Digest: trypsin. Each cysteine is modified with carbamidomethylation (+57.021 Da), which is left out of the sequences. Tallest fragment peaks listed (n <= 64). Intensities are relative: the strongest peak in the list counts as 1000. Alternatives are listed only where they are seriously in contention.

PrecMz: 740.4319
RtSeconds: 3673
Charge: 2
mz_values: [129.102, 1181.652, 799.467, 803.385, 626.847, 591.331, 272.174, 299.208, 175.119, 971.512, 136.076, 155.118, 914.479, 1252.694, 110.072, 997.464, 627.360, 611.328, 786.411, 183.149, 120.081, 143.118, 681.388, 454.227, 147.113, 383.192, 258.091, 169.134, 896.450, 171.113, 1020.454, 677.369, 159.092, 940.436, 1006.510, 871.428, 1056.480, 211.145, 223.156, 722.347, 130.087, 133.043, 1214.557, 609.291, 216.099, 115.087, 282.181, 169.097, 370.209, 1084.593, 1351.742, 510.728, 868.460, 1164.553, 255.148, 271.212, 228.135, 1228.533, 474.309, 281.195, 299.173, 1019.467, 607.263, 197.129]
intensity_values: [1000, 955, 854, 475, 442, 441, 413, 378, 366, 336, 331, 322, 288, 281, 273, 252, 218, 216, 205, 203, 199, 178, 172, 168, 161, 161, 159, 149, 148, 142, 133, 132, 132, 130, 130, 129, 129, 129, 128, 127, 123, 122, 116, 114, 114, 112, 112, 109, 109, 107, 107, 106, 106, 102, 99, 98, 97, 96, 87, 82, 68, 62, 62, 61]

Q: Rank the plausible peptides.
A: KVAPLGDPVEVTVR
ID confidence: confident
Also possible: none in contention

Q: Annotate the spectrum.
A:
175.119: y1
211.145: b2-NH3
271.212: a3
281.195: b3-H2O
282.181: b3-NH3
299.208: b3
383.192: int. PLGD
474.309: y4
591.331: y11 2+
626.847: y12 2+
681.388: b7
799.467: y7
914.479: y8
971.512: y9
1084.593: y10
1181.652: y11
1252.694: y12
1351.742: y13

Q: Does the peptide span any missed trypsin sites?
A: Missed after K1; count 1.

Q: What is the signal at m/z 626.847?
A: m/z 626.847 = y12 2+; the last 12 residues (APLGDPVEVTVR), charge 2+.

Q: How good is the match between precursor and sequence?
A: The m/z should be 740.4301 in theory, so the error is +2.4 ppm.

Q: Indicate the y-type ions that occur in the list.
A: y1, y4, y7, y8, y9, y10, y11, y12 and y13.